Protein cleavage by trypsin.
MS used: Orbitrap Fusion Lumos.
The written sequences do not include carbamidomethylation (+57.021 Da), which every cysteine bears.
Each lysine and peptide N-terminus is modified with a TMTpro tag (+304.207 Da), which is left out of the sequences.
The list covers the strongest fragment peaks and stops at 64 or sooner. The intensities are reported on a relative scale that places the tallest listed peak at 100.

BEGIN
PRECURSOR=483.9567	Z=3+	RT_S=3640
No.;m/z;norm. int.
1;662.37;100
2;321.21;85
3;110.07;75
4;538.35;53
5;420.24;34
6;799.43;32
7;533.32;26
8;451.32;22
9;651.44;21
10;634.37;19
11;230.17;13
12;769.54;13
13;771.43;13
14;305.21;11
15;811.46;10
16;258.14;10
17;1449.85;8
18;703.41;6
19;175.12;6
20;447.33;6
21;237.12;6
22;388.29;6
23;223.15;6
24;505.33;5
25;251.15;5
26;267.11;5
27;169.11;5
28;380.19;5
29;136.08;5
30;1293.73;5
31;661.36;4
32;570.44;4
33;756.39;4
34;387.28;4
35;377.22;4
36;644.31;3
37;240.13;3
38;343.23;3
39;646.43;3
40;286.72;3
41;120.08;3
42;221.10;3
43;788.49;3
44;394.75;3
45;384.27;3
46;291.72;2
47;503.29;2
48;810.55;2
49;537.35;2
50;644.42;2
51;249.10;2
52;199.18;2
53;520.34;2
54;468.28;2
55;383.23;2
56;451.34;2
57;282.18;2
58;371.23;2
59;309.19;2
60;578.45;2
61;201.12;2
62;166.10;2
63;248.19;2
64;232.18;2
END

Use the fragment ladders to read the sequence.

From precursor m/z 483.9567 and charge 3+, the neutral mass comes to 1448.848 Da.

For the y series, read from the C-terminus and start from water plus a proton (19.018):
y1 451.32: +432.30 = K(+304.21)
y2 538.35: +87.03 = S
y3 651.44: +113.09 = L/I
y4 788.49: +137.05 = H
Going from the last y ion to the whole peptide (MH+): 661.37 = an unresolved gap

b series, N-terminal residue first, counted from a proton (1.007):
b1 420.24: +419.23 = D with the terminal +304.21
b2 533.32: +113.08 = L/I
b3 662.37: +129.05 = E
b4 799.43: +137.06 = H
Subtracting water and the last b ion from MH+: 632.41 = an unresolved gap

The peptide DLEHLSK is the match, with a theoretical mass of 1448.848 Da. The steps do not tell L from I, so the letters chosen there are not shown by the ladders.

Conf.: 0.99
Labelled peaks: y1 (451.32), y2 (538.35), y3 (651.44), y4 (788.49), y4 2+ (394.75), b1 (420.24), b2 (533.32), b3 (662.37), b4 (799.43), y2-H2O (520.34), a2 (505.33), a3 (634.37), a4 (771.43), parent (1449.85), internal-LS (201.12), internal-HL-CO (223.15), internal-EH-H2O (249.10), internal-HL (251.15), internal-EH (267.11), internal-LEH (380.19), Imm-H (110.07), cleaved tag (305.21)